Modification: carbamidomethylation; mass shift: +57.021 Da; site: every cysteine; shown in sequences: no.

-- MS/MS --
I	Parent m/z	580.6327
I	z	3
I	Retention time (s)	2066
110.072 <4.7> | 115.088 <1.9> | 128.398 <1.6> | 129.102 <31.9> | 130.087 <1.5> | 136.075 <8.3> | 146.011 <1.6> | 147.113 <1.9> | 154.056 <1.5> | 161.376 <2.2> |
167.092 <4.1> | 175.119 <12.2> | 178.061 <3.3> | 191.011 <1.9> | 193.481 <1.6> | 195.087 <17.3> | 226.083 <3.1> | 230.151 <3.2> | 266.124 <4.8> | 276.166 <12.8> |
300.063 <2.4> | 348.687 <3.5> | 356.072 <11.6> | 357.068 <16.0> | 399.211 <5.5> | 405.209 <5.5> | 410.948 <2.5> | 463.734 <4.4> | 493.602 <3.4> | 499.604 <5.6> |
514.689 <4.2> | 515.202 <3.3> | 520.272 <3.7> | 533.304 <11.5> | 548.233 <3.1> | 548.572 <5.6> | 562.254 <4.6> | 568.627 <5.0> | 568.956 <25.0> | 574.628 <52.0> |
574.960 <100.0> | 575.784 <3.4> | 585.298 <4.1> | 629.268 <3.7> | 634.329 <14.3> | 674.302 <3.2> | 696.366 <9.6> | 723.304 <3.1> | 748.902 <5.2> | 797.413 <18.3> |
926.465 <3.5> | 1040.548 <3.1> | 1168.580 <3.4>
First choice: QDTKVELETYKQ(deam)TR
ID confidence: confident, 99%
Elemental formula: C74H122N20O28
Monoisotopic mass: 1738.8737 Da
Precursor error: +1.5 ppm
Source protein: RUN and FYVE domain-containing protein 1 (RUFY1, Q96T51)
Location: 380-393
Precursor neutral mass: 1738.876 Da
Interpreted peaks:
imm. Y	136.075
y1	175.119
b2-H2O	226.083
internal-TK	230.151
y2	276.166
y5²⁺	348.687
y6²⁺	399.211
y3	405.209
y7²⁺	463.734
y12³⁺	499.604
y8²⁺	520.272
y4	533.304
prec-H2O³⁺	574.628
prec-NH3³⁺	574.960
y9-H2O²⁺	575.784
y10²⁺	634.329
y5	696.366
y12²⁺	748.902
y6	797.413
y7	926.465
y9	1168.580

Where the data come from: Sample organism: Homo sapiens. Protease used: trypsin. The peptide ions were fragmented by HCD.